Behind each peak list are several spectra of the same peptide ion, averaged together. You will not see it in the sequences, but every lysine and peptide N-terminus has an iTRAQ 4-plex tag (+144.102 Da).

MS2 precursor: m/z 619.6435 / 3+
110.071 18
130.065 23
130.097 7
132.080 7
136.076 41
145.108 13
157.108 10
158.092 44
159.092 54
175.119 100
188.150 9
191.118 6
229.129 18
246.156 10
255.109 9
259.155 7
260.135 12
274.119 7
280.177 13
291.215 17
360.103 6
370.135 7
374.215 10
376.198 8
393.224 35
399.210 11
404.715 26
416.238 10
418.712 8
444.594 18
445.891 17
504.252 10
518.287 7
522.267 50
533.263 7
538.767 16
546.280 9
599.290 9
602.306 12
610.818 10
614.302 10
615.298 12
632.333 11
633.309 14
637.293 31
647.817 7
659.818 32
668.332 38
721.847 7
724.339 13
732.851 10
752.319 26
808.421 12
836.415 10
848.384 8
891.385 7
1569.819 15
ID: DRFSWLRDDEFAR - 99%
Modifications: only the fixed ones
Formula: C80[13C]3H121N24[15N]O24
Intensity explained: 67%
Cleavages seen: 10 of 12
Protein match: Lipoxygenase 2, chloroplastic (LOX2, P38418)
Position in protein: 390-402
Taxon: Arabidopsis thaliana
Residues the ladder does not order: S4-W5, L6-R7
Annotated peaks: 175.119 y1+ | 246.156 y2+ | 393.224 y3+ | 522.267 y4+ | 637.293 y5+ | 752.319 y6+ | 647.817 y10++ | 533.263 y12+++ | 260.135 b1+ | 416.238 b2+ | 836.415 b5+ | 418.712 b5++ | 610.818 b8++ | 668.332 b9++ | 732.851 b10++ | 157.108 y1-H2O+ | 158.092 y1-NH3+ | 229.129 y2-NH3+ | 376.198 y3-NH3+ | 504.252 y4-H2O+ | 399.210 b2-NH3+ | 546.280 b3-NH3+ | 632.333 b4-H2O+ | 633.309 b4-NH3+ | 602.306 b8-NH3++ | 659.818 b9-NH3++ | 724.339 b10-NH3++ | 808.421 a5+ | 274.119 internal SW | 360.103 internal DDE | 159.092 Imm-W | 145.108 whole tag

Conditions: Material from Arabidopsis thaliana was analysed. Fragmentation | HCD.